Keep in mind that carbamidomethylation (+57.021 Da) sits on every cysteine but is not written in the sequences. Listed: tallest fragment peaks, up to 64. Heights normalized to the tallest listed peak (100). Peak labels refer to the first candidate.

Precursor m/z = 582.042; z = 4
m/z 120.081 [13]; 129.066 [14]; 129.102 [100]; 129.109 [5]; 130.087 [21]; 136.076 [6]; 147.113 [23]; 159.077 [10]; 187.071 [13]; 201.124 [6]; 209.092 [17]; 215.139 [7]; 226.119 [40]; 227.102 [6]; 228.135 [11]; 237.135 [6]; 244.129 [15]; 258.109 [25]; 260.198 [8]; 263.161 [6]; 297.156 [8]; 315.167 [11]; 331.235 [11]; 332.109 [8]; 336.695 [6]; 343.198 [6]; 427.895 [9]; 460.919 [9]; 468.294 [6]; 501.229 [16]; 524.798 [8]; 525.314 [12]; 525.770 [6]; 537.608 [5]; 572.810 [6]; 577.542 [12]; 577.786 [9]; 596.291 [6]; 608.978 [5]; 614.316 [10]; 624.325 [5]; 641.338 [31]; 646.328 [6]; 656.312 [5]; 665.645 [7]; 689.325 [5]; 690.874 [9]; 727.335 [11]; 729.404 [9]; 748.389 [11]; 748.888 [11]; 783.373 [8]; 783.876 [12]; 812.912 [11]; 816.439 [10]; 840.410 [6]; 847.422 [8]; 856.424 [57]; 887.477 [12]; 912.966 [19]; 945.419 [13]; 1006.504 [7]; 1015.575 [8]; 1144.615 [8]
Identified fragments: 147.113 = y1 +K; 260.198 = y2 +I; 331.235 = y3 +A; 468.294 = y4 +H; 525.314 = y5 +G; 263.161 = y5++; 336.695 = y6++ +F; 729.404 = y7 +G; 816.439 = y8 +S; 887.477 = y9 +A; 1015.575 = y10 +K; 1144.615 = y11 +E; 572.810 = y11++; 641.338 = y12++ +H; 427.895 = y12+++; 690.874 = y13++ +V; 460.919 = y13+++; 748.389 = y14++ +D; 812.912 = y15++ +E; 856.424 = y16++ +S; 912.966 = y17++ +I; 608.978 = y17+++; 244.129 = b2 +DK; 315.167 = b3 +A; 501.229 = b5 +GE; 614.316 = b6 +I; 945.419 = b9 +SED; 665.645 = b19+++; 689.325 = b20+++ +A; 129.102 = y1-H2O; 130.087 = y1-NH3; 847.422 = y16-H2O++; 226.119 = b2-H2O; 227.102 = b2-NH3; 297.156 = b3-H2O; 577.542 = prec-H2O++++; 577.786 = prec-NH3++++; 129.066 = internal AG; 159.077 = internal AS; 187.071 = internal GE; 201.124 = internal IS; 237.135 = internal VH; 258.109 = internal AGE; 332.109 = internal SED; 120.081 = imm(F); 748.888 = y14++ isotope
Putative peptide: DKAGEISEDVHEKASGFGHAIK - secure, 99%
Mods: none; Formula: C100H157N29O35; Intensity explained: 83%; Bond coverage: 19 of 21; Neutral mass: 2324.139 Da

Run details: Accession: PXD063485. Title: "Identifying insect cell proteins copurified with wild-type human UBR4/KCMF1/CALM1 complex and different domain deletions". The sample is from Trichoplusia ni. Human UBR4/KCMF1/CALM1 E4 ubiquitin ligase complexes (wild type and deletions of the KCMF1 ZZ-DZB domain, the UBR4 BS2 domain or the UBR4 UBL domain) were purified from insect cells. LC-MS identified insect proteins that copurify with the complexes, looking for proteins lost on domain deletion. Digests with three proteases were used to map the native N-termini of the copurified proteins. Each run is a combined search result covering several complex variants. The digestion used Asp-N. Instrument: Orbitrap Exploris 480; fragmentation: HCD.